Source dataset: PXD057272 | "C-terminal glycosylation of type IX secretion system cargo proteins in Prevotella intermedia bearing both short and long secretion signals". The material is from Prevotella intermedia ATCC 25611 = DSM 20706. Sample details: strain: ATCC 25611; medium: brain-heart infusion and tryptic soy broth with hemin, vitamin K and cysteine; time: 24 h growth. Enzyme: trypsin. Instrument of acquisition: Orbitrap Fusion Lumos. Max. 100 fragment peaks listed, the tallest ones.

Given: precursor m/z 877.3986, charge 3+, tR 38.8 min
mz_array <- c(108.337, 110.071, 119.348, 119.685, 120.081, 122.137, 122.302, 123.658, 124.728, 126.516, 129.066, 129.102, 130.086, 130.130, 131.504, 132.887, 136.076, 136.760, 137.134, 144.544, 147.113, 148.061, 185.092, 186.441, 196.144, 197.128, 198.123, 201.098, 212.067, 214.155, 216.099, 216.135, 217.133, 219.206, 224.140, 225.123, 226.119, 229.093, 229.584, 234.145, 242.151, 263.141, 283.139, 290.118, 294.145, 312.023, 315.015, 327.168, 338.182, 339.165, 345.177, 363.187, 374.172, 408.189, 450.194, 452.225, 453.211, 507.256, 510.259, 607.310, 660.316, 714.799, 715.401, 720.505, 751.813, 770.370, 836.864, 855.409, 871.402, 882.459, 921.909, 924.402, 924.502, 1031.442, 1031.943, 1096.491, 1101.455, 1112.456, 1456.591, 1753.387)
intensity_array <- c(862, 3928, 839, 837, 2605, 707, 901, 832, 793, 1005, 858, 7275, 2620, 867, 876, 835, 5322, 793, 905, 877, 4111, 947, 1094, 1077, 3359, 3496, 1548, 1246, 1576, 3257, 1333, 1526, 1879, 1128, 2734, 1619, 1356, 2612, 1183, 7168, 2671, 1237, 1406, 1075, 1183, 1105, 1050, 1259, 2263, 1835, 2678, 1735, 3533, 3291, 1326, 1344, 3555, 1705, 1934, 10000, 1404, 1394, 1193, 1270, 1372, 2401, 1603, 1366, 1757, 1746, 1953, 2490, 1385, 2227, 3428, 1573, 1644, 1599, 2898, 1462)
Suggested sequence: (pyro)-QLNNVSGASSLNDNHYYYPFESK - strong, 90%
PTMs: cyclisation to pyroglutamate on the N-terminus | Chemical formula: C117H164N30O40 | Theoretical neutral mass: 2629.1721 Da | Precursor error: +0.7 ppm | Bond coverage: 10 of 22 | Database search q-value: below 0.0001 | Observed mass: 2629.174 Da | Order taken from the database: Q1-L2, V5-H15
Peaks accounted for: 607.310 is y5 | 129.102 is y1-18 | 234.145 is y2 | 136.076 is immonium Y | 147.113 is y1 | 110.071 is immonium H | 453.211 is b4 | 374.172 is internal PFE | 197.128 is a2 | 1031.943 is y18-17^2+ isotope | 408.189 is internal YPF | 345.177 is y3-18 | 130.086 is y1-17 | 229.093 is internal NN | 120.081 is immonium F | 924.402 is b10-17 | 770.370 is y6 | 1031.442 is y18-17^2+ | 921.909 is b17-18^2+ | 510.259 is y4 | 339.165 is b3 | 871.402 is precursor-18^3+ | 363.187 is y3 | 225.123 is b2 | 836.864 is y13-17^2+ | 1096.491 is y8 | 216.135 is y2-18 | 216.099 is internal SGA | 201.098 is internal NN-28 | 129.066 is internal GA